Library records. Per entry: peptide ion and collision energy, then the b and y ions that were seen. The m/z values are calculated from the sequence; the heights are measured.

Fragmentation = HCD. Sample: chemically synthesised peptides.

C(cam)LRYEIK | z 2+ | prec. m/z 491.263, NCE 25
<peaks>
147.1128 (33) <y1>
260.1969 (55) <y2>
361.6682 (10) <b5²⁺>
418.2102 (2) <b6²⁺>
430.2231 (3) <b3>
552.3028 (2) <y4>
593.2864 (2) <b4>
708.4039 (3) <y5>
722.3290 (100) <b5>
835.4131 (47) <b6>
</peaks>

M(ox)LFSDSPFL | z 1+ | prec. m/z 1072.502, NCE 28
<peaks>
261.1267 (61) <b2>
279.1703 (12) <y2>
376.2231 (100) <y3>
408.1952 (81) <b3>
463.2551 (36) <y4>
495.2272 (19) <b4>
610.2542 (27) <b5>
665.3141 (9) <y6>
697.2861 (52) <b6>
812.3825 (18) <y7>
941.4073 (11) <b8>
</peaks>

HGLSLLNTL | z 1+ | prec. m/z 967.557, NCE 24
<peaks>
195.0876 (4) <b2>
308.1717 (13) <b3>
395.2037 (15) <b4>
460.2766 (3) <y4>
508.2878 (45) <b5>
621.3719 (100) <b6>
660.3926 (7) <y6>
735.4148 (71) <b7>
773.4767 (14) <y7>
830.4982 (26) <y8>
836.4625 (93) <b8>
</peaks>